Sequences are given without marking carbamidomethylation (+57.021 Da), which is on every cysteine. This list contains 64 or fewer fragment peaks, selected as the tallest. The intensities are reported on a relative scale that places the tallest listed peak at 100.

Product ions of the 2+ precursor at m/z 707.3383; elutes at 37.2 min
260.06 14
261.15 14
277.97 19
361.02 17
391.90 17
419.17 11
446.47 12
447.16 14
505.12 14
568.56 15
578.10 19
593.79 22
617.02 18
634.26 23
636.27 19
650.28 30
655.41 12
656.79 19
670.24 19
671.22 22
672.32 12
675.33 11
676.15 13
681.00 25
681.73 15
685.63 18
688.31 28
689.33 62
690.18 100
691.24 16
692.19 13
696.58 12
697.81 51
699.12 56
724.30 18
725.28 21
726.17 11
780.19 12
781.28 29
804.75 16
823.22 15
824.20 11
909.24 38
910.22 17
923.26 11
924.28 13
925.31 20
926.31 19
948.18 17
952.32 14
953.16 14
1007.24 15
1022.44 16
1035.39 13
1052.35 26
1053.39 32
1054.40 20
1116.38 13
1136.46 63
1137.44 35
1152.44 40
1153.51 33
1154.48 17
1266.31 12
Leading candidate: NYNLQM[+15.9949]SGETLK
How sure: very high, 99%
Calculated mass: 1412.6606 Da; Matched intensity: 33%; Bond coverage: 8 of 11; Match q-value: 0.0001; Stretches of unproven order: S7-G8, T10-K12
Peak annotations: y10 = 1136.46; precursor-NH3++ = 699.12; y8 = 909.24; y10 isotope = 1137.44; b9 = 1053.39; y11++ = 650.28; y7 = 781.28; y6 = 634.26; b9 isotope = 1054.40; b2 = 277.97; y8 isotope = 910.22; y3 = 361.02; y9 = 1022.44; b2-H2O or y2 = 260.06; b4 = 505.12; b8 = 924.28; b9-H2O = 1035.39; b6 = 780.19

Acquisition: Proteins were digested with trypsin. The method of fragmentation was CID. Fragment m/z values are accurate only to about 0.5.